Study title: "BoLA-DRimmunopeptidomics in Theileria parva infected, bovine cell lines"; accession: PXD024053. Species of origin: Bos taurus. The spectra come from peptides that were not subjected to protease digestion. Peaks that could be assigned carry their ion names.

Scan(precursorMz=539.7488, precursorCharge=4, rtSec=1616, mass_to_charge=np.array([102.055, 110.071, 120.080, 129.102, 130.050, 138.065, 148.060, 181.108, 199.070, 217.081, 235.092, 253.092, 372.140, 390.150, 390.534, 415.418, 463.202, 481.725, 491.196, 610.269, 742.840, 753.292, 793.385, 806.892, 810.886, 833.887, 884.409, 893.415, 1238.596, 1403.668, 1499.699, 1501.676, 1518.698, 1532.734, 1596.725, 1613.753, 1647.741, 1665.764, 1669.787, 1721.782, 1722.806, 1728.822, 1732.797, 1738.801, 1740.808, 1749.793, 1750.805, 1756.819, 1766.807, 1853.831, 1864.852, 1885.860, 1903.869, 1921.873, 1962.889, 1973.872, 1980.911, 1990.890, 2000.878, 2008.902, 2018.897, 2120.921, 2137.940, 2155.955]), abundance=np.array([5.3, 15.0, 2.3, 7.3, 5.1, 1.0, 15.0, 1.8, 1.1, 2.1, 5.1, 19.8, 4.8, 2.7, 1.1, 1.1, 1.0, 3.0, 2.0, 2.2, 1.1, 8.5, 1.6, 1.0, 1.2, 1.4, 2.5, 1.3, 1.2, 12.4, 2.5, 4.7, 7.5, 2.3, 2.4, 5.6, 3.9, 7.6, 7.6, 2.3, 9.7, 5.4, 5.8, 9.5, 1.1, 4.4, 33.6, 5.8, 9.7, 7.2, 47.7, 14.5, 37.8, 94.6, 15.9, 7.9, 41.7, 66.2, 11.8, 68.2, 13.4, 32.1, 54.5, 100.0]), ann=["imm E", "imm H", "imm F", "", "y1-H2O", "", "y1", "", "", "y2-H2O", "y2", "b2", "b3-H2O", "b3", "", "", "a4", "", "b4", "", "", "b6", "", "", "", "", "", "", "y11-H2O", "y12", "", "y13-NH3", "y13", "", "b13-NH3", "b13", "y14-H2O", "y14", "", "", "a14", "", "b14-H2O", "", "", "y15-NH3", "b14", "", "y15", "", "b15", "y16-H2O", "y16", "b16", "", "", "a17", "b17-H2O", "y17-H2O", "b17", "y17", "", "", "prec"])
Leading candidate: HDHTFDFSRTRNVHNGSE [very strong]
Modifications: none | Chemical formula: C90H130N32O31 | Calculated monoisotopic mass: 2154.9580 Da | Bond coverage: 11 of 17 | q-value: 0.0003 | From protein: Leucine-rich repeats and immunoglobulin-like domains protein 2 (LRIG2, E1BIT3) | Residues: 1058-1075 | Neutral mass: 2154.966 Da | Residues whose order the peaks leave open: F7-V13